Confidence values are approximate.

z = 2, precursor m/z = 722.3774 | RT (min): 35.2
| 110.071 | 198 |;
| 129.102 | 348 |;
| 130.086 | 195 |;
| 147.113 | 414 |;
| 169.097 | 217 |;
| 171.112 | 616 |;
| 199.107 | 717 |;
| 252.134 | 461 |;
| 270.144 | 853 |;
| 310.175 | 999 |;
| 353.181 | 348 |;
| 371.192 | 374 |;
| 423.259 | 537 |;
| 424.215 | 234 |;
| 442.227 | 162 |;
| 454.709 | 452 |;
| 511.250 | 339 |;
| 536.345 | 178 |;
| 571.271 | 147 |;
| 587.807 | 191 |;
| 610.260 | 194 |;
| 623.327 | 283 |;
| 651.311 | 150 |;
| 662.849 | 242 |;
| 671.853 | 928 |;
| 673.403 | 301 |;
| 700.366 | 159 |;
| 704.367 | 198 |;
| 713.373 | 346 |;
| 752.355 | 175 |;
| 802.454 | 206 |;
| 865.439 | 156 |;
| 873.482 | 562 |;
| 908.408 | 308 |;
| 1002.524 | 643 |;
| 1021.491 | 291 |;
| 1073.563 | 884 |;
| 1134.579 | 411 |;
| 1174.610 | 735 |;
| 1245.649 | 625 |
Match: TPATAEAQ[+0.9840]HIIYK, high, 99%
PTMs: deamidation on Q8
Theoretical neutral mass: 1442.7405 Da
Precursor error: -0.2 ppm
Source protein: Ethanolamine-phosphate phospho-lyase (ETNPPL, Q8TBG4)
Position in protein: 379-391
Precursor neutral mass: 1442.740 Da
Order not fixed by the main ion series: A7-Q8
Labelled peaks:
ion	m/z
y1	147.11
y2	310.18
y3	423.26
y4	536.35
y5	673.40
y7	873.48
y8	1002.52
y9	1073.56
y10	1174.61
y10++	587.81
y11	1245.65
y11++	623.33
y12++	671.85
b2	199.11
b3	270.14
b4	371.19
b5	442.23
b6	571.27
b9	908.41
b9++	454.71
b10	1021.49
b10++	511.25
b11	1134.58
y1-H2O	129.10
y1-NH3	130.09
y12-H2O++	662.85
b3-H2O	252.13
b4-H2O	353.18
b5-H2O	424.22
a2	171.11
p-H2O++	713.37
int PA	169.10
Imm-H	110.07

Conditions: The material is from Homo sapiens. The digesting enzyme was trypsin. Spectra were acquired by HCD fragmentation.